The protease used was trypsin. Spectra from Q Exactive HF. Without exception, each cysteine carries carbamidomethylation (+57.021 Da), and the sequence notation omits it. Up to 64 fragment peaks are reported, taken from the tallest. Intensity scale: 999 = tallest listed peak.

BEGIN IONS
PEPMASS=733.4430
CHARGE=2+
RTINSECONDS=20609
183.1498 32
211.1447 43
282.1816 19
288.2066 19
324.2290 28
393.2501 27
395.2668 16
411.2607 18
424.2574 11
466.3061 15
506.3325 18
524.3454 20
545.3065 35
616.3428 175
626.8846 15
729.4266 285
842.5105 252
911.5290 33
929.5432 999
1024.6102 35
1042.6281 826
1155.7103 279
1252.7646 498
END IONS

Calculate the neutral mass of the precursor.
Take the m/z, subtract 1.00728, multiply what remains by 2, and you get 1464.871 Da.

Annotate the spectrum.
288.2066 -> y2; 545.3065 -> y4; 616.3428 -> y5; 729.4266 -> y6; 842.5105 -> y7; 929.5432 -> y8; 1042.6281 -> y9; 1155.7103 -> y10; 1252.7646 -> y11; 626.8846 -> y11^2; 424.2574 -> b5; 911.5290 -> y8-H2O; 1024.6102 -> y9-H2O; 183.1498 -> int PL-CO; 211.1447 -> int PL; 282.1816 -> int APL; 324.2290 -> int PLL; 395.2668 -> int APLL; 411.2607 -> int PLLS; 524.3454 -> int PLLSL

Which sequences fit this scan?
{"AAAPLLSLIAQELR": 0.99}

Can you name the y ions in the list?
y2, y4, y5, y6, y7, y8, y9, y10 and y11.

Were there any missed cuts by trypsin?
Count: 0.

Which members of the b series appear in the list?
b5.

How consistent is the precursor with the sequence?
Referenced to the computed m/z of 733.4405, the error is +3.4 ppm.